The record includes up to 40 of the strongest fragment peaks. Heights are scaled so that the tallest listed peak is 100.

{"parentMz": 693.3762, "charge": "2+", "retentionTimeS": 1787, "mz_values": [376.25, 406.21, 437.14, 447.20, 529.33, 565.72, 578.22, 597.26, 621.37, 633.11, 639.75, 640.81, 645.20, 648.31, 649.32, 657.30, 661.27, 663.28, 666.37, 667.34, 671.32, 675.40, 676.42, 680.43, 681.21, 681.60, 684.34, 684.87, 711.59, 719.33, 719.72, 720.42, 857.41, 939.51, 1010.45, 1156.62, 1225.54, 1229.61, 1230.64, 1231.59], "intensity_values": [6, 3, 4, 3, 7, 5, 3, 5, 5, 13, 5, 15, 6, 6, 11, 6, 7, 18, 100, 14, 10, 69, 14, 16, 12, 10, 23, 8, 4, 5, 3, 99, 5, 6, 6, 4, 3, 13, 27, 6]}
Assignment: [+304.2071]-AASADHPASVR
Match confidence: fairly high, 90%
Chemical formula: C52[13C]7H97N17[15N]2O19; Monoisotopic mass: 1384.7384 Da; Mass error: -0.4 ppm; Observed mass: 1384.738 Da; Residues the ladder does not order: S3-D5, P7-R11
Matched peaks: 529.33 = y(5) | 666.37 = y(6) | 939.51 = y(9) | 1010.45 = y(10) | 376.25 = b(1) | 447.20 = b(2) | 720.42 = b(5) | 857.41 = b(6) | 648.31 = y(6)-H2O | 649.32 = y(6)-NH3 | 684.34 = prec-H2O 2+ | 667.34 = y(6) isotope

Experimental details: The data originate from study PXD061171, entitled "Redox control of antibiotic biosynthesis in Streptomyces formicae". Sample: Streptomyces formicae. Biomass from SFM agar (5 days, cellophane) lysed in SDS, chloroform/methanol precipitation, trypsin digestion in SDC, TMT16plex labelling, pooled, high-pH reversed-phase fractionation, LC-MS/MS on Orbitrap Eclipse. Experimental condition: material: whole-cell biomass; medium: SFM agar; time: 5 days growth. The proteins had been digested by trypsin. Acquired on Orbitrap Eclipse with CID. Expect fragment mass errors of up to 0.5 m/z.